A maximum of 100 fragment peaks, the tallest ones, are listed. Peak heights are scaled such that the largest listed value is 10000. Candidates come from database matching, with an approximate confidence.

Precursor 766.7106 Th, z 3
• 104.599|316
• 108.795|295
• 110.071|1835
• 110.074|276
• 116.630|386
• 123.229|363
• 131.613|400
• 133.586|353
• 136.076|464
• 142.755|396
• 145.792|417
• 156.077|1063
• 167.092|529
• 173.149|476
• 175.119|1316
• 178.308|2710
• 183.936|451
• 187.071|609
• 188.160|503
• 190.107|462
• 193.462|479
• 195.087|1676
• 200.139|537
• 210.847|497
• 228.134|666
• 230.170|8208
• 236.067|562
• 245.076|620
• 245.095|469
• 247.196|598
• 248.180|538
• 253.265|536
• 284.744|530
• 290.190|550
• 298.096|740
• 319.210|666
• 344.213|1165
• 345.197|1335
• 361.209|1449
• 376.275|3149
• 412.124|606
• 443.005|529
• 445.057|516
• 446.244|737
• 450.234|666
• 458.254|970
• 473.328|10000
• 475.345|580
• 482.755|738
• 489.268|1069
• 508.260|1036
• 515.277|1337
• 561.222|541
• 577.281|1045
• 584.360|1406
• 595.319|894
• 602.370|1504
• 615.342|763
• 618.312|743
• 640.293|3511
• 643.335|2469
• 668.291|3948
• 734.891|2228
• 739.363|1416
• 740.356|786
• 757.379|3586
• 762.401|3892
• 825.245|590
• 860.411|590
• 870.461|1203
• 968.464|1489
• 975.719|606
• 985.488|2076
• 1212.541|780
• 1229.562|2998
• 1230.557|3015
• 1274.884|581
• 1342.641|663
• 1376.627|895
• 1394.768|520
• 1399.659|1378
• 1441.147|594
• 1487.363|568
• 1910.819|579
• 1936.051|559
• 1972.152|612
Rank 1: (tmt)-NNGQNLDEDLGHC(cam)EPK(tmt)
Estimated probability: 99%
Chemical formula: C89[13C]8H154N26[15N]2O34S
Calculated mass: 2297.1112 Da
Mass error: -0.5 ppm
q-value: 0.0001
Ion assignments: y1 = 376.275; y2 = 473.328; y3 = 602.370; y4 = 762.401; y5++ = 450.234; b1 = 344.213; b2 = 458.254; b3 = 515.277; b4 = 643.335; b5 = 757.379; b6 = 870.461; b7 = 985.488; b9 = 1229.562; b10 = 1342.641; b11 = 1399.659; y3-H2O = 584.360; b5-H2O = 739.363; b5-NH3 = 740.356; b7-NH3 = 968.464; b9-NH3 = 1212.541; a4 = 615.342; internal GH-CO = 167.092; internal GH = 195.087; internal NL-CO = 200.139; internal NL = 228.134; internal DE = 245.076; internal HC(cam) = 298.096; imm(H) = 110.071; intact tag = 230.170; b9 M+1 = 1230.557

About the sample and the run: In terms of species, the sample is from Mus musculus. The sample: material: jejunal tissue. Protein digestion was performed with trypsin. These are HCD spectra acquired on Orbitrap Fusion Lumos.